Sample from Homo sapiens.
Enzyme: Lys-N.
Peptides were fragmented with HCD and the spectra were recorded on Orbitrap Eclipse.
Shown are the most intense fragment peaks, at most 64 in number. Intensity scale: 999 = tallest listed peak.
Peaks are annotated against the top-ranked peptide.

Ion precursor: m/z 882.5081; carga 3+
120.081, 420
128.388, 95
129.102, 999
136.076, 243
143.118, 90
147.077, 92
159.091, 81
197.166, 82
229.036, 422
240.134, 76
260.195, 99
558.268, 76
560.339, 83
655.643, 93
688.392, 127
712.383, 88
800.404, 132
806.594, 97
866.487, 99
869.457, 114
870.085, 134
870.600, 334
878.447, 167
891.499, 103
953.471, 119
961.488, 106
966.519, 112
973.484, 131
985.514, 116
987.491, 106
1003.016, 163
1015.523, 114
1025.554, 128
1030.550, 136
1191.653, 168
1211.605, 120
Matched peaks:
- 120.08: imm F
- 136.08: imm Y
- 260.20: y2
- 688.39: y6
- 866.49: b15²⁺
- 870.60: b7
- 1191.65: y10
Peptide call: KIIRVLFPGNSTQYNILEGLEKL (prob. 60%); or other (prob. 40%)
Measured neutral mass: 2644.502 Da